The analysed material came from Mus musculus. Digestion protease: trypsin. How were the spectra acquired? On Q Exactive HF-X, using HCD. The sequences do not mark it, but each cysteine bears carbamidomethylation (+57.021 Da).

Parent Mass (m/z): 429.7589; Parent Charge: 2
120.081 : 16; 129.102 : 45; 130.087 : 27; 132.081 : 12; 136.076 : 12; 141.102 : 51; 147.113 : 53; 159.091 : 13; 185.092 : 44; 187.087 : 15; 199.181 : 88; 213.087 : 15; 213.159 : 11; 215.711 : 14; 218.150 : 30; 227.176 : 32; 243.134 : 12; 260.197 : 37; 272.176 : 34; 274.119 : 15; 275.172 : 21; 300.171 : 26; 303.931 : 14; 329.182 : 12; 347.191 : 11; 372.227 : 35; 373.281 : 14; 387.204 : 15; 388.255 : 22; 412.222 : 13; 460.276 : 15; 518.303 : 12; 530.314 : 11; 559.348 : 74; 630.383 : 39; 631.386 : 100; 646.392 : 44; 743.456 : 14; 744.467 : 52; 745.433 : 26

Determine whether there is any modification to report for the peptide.
No, none.

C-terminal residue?
K (lysine).

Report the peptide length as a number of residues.
Residues: 7.

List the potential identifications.
LWVIEAK (near certain)

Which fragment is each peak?
129.102 y1-H2O, 130.087 y1-NH3, 147.113 y1, 159.091 immonium W, 218.150 y2, 272.176 a2, 300.171 b2, 329.182 y3-H2O, 347.191 y3, 460.276 y4, 559.348 y5, 745.433 y6

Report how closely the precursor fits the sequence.
m/z calculated: 429.7578. Resulting error: +2.5 ppm.

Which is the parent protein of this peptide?
Disabled homolog 2-interacting protein (Dab2ip, Q3UHC7), residues 217 to 223.

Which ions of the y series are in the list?
y1, y2, y3, y4, y5 and y6.

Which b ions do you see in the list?
b2.